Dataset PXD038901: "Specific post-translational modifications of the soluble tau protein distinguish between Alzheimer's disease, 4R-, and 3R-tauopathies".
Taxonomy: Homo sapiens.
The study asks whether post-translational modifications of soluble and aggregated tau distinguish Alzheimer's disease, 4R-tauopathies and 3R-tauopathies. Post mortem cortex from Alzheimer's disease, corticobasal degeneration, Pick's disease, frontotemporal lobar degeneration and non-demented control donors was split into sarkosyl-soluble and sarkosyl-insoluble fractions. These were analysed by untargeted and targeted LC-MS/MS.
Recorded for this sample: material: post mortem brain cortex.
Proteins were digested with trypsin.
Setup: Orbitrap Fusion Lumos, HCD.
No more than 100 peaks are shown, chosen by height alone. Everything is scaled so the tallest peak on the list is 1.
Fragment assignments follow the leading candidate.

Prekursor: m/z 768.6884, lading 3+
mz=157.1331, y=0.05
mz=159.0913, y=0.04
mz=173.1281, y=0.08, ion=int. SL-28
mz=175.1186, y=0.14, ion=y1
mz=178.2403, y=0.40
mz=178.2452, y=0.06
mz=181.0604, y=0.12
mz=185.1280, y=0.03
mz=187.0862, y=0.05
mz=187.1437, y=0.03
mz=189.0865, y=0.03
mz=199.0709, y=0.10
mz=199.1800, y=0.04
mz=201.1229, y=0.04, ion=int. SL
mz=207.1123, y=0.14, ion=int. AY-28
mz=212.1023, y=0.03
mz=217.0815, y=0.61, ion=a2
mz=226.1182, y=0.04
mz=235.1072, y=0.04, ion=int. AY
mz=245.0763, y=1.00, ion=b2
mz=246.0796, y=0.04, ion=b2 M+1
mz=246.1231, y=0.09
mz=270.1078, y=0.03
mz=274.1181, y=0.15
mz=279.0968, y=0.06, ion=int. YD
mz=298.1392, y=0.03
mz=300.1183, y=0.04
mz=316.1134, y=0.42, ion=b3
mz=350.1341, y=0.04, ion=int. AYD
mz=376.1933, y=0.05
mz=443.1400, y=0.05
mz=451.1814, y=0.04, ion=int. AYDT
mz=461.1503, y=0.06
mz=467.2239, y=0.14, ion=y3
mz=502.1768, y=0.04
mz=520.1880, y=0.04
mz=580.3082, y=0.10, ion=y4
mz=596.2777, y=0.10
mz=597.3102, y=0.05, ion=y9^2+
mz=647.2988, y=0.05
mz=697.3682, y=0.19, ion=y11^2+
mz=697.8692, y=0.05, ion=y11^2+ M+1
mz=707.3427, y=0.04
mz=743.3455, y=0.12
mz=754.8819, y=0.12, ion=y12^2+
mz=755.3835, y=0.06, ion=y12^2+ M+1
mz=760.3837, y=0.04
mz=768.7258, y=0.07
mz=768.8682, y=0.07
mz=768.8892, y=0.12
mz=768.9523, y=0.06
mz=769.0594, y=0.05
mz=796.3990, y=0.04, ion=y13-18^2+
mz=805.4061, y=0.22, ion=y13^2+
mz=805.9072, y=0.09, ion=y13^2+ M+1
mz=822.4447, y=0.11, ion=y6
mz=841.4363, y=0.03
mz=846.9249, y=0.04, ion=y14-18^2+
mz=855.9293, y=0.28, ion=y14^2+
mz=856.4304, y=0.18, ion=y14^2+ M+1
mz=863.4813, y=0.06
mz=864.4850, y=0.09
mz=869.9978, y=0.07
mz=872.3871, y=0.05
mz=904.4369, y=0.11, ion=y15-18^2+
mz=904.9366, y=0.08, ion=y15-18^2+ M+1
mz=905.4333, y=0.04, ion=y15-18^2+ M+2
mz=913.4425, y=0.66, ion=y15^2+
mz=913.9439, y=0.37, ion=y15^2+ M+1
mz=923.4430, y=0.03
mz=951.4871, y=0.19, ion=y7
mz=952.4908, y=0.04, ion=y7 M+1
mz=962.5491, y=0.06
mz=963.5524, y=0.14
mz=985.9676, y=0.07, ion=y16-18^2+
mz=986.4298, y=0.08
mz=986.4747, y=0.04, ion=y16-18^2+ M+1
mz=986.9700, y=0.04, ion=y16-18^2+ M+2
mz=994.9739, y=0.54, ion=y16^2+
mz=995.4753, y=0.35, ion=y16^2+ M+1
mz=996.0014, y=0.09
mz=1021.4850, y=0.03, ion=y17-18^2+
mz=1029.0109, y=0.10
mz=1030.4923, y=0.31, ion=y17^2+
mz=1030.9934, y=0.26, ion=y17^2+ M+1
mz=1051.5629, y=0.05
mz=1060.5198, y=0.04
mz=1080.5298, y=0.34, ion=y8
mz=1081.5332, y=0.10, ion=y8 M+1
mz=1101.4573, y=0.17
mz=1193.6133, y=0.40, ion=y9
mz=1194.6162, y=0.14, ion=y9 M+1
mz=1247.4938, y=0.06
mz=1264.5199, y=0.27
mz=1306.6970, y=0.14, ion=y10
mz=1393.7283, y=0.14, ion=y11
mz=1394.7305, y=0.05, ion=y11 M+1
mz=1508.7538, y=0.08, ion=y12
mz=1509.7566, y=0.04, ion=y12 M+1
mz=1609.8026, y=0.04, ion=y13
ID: DEAYDTTDSLLEENKIYER [0.99]
PTMs: none
Chemical formula: C98H150N24O40
Mass error: -0.3 ppm
Source protein: Filaggrin (FLG, P20930)
Residues: 241-259
Protein's organism: Homo sapiens
Peptide ends: one end was not made by the enzyme
Stretches of unproven order: D1-E2, N14-K15, Y17-E18